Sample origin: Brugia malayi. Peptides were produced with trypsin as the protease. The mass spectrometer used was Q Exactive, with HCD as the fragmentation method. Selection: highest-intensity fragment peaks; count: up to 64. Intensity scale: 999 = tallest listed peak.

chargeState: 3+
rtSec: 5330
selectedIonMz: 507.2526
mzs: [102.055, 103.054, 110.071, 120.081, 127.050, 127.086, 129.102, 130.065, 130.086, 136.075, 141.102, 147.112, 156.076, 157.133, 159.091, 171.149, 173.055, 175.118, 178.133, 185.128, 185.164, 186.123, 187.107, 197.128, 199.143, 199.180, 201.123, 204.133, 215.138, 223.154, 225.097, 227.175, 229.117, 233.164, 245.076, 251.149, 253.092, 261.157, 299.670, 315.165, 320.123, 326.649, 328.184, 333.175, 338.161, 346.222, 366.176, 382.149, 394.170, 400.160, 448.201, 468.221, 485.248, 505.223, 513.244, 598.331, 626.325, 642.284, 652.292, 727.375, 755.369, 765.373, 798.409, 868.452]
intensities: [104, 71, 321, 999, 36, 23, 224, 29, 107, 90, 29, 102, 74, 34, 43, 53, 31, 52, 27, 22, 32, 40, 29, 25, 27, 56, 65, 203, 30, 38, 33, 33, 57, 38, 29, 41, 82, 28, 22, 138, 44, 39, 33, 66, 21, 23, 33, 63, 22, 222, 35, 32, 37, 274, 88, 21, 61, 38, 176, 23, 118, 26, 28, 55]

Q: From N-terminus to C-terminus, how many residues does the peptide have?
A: The peptide has 13 residues.

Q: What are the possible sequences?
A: FDHLLELFGDEGK
Estimated confidence: confident

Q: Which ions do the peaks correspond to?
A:
  102.055 immonium E
  110.071 immonium H
  120.081 immonium F
  129.102 y1-18
  130.086 y1-17
  147.112 y1
  173.055 GD internal
  186.123 y2-18
  187.107 y2-17
  199.180 LL-28 internal
  204.133 y2
  223.154 HL-28 internal
  225.097 DH-28 internal
  227.175 LL internal
  233.164 LF-28 internal
  245.076 DE internal
  251.149 HL internal
  253.092 DH internal
  261.157 LF internal
  315.165 y3-18
  320.123 FGD internal
  326.649 y6^2
  333.175 y3
  366.176 DHL internal
  382.149 b3-18
  400.160 b3
  448.201 y4
  485.248 a4
  505.223 y5
  513.244 b4
  598.331 a5
  626.325 b5
  652.292 y6
  727.375 a6
  755.369 b6
  765.373 y7
  868.452 b7

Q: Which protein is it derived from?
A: BMA-EGL-21 (Bma-egl-21, A0A4E9EV63), residues 187 to 199.

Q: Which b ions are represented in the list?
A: b3, b4, b5, b6 and b7.

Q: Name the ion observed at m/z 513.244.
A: The peak at m/z 513.244 comes from b4, that is, the first 4 residues (FDHL), charge 1+.

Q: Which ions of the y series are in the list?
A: y1, y2, y3, y4, y5, y6 and y7.